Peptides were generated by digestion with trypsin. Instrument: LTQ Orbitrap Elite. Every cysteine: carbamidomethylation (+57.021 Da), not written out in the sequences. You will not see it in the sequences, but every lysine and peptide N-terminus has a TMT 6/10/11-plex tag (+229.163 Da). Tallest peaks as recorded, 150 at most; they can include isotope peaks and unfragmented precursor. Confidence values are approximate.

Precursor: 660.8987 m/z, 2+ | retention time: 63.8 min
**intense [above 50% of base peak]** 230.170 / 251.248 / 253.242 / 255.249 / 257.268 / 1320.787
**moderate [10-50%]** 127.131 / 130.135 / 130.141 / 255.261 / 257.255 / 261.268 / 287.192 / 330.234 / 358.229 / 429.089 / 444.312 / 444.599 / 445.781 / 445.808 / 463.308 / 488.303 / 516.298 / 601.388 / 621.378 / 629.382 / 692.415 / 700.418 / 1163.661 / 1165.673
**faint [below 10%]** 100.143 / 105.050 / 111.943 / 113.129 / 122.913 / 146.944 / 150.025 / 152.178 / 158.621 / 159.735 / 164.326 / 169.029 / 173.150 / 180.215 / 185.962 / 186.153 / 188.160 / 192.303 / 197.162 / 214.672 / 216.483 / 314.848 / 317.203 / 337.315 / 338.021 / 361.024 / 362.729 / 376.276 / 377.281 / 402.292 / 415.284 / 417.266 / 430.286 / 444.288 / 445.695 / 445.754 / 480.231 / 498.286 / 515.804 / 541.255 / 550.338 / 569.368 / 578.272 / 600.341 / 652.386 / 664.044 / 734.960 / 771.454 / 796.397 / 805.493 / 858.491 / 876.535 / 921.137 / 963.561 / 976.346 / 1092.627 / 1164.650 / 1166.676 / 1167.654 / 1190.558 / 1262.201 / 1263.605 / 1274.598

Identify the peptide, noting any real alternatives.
{"GASAIAASSK": 0.99}

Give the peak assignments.
127.131 tag reporter
130.135 tag reporter
130.141 tag reporter
230.170 cleaved tag
287.192 b1
330.234 a2
358.229 b2
376.276 y1
377.281 y1 isotope
417.266 a3
463.308 y2
488.303 a4
498.286 b4-H2O
516.298 b4
550.338 y3
601.388 a5
621.378 y4
629.382 b5
652.386 parent-NH3++
692.415 y5
700.418 b6
771.454 b7
805.493 y6
858.491 b8
876.535 y7
963.561 y8
1320.787 parent

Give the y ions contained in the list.
y1, y2, y3, y4, y5, y6, y7 and y8.

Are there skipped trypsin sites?
It has none.

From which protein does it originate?
Catalase (A0A3Q2EEA2), residues 517 to 526.

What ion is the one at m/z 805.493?
What appears at m/z 805.493 is y6, namely the last 6 residues (IAASSK), charge 1+.